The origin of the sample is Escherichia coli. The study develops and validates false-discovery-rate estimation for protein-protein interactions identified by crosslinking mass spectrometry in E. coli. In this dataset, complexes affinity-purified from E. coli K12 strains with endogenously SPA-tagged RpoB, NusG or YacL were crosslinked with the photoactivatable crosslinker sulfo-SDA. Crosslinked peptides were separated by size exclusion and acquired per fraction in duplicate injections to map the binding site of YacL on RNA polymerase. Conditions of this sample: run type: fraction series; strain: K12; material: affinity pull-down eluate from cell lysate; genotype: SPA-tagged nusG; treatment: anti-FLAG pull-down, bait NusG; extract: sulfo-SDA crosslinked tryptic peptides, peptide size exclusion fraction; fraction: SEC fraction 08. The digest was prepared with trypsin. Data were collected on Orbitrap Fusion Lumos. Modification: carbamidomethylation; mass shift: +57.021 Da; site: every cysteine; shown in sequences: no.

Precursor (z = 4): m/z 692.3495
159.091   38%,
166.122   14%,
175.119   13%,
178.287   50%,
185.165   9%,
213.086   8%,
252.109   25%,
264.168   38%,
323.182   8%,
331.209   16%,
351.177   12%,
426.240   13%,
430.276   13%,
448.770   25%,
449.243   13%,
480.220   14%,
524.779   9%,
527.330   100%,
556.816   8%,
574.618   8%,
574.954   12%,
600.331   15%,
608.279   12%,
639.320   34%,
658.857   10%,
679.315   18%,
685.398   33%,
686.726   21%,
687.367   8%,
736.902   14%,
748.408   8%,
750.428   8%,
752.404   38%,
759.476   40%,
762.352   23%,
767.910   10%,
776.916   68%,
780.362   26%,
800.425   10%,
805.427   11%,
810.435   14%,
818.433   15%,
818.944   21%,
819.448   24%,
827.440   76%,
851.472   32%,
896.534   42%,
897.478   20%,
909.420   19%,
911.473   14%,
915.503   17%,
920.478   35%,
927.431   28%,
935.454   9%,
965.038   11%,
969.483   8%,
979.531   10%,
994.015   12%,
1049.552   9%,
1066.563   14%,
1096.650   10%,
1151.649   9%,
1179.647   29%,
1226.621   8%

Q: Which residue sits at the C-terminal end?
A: R (arginine).

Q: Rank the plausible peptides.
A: GGHVEQATFWTGLRPMTPDGTPVVGR (prob. 0.99)

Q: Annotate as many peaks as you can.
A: immonium W (159.091), y(1) (175.119), internal-PD (213.086), b(3) (252.109), y(5)^2+ (264.168), a(4) (323.182), y(3) (331.209), b(4) (351.177), y(4) (430.276), y(9)^2+ (449.243), b(5) (480.220), y(5) (527.330), b(6) (608.279), b(7) (679.315), y(7) (685.398), y(14)^2+ (748.408), b(8)-H2O (762.352), y(15)-H2O^2+ (767.910), y(15)^2+ (776.916), b(8) (780.362), y(8) (800.425), y(16)-H2O^2+ (818.433), y(16)^2+ (827.440), y(9) (897.478), b(9)-H2O (909.420), y(17)-H2O^2+ (911.473), y(17)^2+ (920.478), b(9) (927.431), b(17)^2+ (935.454), y(18)^2+ (994.015), y(12) (1226.621)

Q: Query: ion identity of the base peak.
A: m/z 527.330, ion y(5), the last 5 residues (PVVGR), charge 1+.

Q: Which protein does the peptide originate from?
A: D-amino acid dehydrogenase (dadA, P0A6J7), residues 342 to 367.